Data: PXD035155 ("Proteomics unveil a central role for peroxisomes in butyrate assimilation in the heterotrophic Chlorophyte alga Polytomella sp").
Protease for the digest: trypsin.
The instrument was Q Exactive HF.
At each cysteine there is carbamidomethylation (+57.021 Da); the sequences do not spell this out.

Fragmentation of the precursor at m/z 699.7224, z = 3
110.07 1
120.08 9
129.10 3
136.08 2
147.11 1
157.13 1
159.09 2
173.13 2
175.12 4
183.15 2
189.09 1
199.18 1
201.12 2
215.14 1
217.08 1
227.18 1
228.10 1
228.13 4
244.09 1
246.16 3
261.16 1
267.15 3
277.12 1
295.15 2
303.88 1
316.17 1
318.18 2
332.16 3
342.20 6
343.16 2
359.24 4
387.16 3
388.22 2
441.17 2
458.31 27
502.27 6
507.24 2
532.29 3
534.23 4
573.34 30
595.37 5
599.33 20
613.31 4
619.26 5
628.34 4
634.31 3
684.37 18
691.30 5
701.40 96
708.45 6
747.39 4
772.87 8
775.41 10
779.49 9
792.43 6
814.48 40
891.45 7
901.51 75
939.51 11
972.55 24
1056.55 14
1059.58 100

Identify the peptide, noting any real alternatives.
LKQQFFFVSASIQDVLAR
Estimated confidence: near certain
Alternatives: none in contention

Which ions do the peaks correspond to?
120.08 [immonium F]; 173.13 [int SI-CO]; 175.12 [y1]; 201.12 [int SI]; 244.09 [int QD]; 246.16 [y2]; 267.15 [int FF-CO]; 295.15 [int FF]; 343.16 [int QDV]; 359.24 [y3]; 458.31 [y4]; 532.29 [int KQQF]; 573.34 [y5]; 628.34 [b5-NH3]; 684.37 [y6-NH3]; 701.40 [y6]; 775.41 [b6-NH3]; 814.48 [y7]; 901.51 [y8]; 939.51 [b7]; 972.55 [y9]; 1059.58 [y10]

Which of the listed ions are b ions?
b7.